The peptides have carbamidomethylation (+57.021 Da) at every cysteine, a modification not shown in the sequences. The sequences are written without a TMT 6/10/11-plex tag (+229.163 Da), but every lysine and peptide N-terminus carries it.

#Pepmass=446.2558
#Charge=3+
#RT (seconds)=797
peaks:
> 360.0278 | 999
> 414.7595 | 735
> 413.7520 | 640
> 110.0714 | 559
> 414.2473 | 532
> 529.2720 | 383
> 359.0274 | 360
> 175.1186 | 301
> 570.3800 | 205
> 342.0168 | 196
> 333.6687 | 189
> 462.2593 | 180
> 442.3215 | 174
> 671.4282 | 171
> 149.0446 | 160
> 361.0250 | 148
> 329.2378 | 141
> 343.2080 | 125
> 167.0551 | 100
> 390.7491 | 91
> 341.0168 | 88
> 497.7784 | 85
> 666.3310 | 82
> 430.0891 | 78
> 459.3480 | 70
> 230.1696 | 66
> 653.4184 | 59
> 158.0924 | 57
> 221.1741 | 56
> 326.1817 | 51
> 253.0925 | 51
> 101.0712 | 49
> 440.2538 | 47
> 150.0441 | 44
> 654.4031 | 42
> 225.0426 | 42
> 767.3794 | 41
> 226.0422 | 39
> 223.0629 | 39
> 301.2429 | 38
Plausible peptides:
  VLQTHDAPAR (almost certain)
Chemical formula: C55[13C]4H98N17[15N]O17; Precursor error: -0.5 ppm; Matched intensity: 48%; Cleavages seen: 8 of 9; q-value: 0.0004; Measured neutral mass: 1335.746 Da; Termini: one end was not made by the enzyme; Order taken from the database: P8-A9
Fragment ions: 175.12 y1 +R, 343.21 y3 +PA, 414.25 y4 +A, 529.27 y5 +D, 666.33 y6 +H, 333.67 y6^2, 767.38 y7 +T, 329.24 b1 +V, 442.32 b2 +L, 570.38 b3 +Q, 671.43 b4 +T, 462.26 b6^2 +HD, 497.78 b7^2 +A, 158.09 y1-NH3, 326.18 y3-NH3, 653.42 b4-H2O, 654.40 b4-NH3, 301.24 a1, 440.25 precursor-H2O^3, 253.09 internal-HD, 101.07 imm. Q, 110.07 imm. H, 230.17 intact tag

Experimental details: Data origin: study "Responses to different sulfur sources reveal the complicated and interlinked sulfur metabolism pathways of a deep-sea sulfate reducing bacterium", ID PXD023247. Sample species: Oceanidesulfovibrio marinus. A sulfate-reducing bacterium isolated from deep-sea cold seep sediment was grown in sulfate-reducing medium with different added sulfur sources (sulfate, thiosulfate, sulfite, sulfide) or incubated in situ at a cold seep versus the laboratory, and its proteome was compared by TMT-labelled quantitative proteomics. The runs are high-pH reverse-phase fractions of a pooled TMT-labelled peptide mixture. Sample conditions: run type: fraction series; strain: CS1; material: cells. Peptides were produced with trypsin as the protease. The mass spectrometer used was Q Exactive Plus, with HCD as the fragmentation method.